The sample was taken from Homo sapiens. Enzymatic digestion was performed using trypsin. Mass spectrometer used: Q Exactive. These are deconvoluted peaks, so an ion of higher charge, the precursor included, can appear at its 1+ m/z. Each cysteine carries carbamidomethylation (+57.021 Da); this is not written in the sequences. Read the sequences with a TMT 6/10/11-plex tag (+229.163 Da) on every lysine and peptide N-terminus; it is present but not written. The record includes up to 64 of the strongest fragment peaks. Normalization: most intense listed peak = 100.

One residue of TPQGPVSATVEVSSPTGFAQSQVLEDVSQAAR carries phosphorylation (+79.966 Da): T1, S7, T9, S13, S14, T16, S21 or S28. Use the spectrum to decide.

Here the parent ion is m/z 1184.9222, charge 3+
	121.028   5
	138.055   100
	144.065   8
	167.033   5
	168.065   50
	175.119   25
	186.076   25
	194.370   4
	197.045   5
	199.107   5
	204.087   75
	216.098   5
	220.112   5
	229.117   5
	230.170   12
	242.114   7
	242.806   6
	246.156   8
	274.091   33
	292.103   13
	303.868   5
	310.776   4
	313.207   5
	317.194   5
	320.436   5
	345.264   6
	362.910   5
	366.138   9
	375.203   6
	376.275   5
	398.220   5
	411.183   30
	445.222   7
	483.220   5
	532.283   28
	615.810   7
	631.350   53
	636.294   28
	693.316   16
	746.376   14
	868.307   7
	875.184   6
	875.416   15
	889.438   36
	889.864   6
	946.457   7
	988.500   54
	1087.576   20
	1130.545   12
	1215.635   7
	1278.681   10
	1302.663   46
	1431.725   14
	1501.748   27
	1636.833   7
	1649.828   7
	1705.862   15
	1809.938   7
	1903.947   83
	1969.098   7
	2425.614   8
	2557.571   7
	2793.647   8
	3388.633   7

The answer is T1, corresponding to T[Phospho]PQGPVSATVEVSSPTGFAQSQVLEDVSQAAR. The signal assigned to b1 at 411.183, b3 at 636.294 and b6 at 889.438 is compatible with T1 and not with S7. Checked against b1 at 411.183, b3 at 636.294 and b6 at 889.438: T1 fits, no fit for T9. Placement on T1 fits b1 at 411.183, b3 at 636.294 and b6 at 889.438; placement on S13 does not.

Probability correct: 99%
Peak identities: 175.119 is y1; 199.107 is int. PT; 216.098 is int. QS; 229.117 is int. VE; 230.170 is intact tag; 246.156 is y2; 317.194 is y3; 411.183 is b1; 532.283 is y5; 631.350 is y6; 636.294 is b3; 693.316 is b4; 746.376 is y7; 875.416 is y8; 889.438 is b6; 988.500 is y9; 1087.576 is y10; 1130.545 is b9-H2O; 1215.635 is y11; 1278.681 is b11-H3PO4; 1302.663 is y12; 1501.748 is y14; 1705.862 is y16; 1903.947 is y18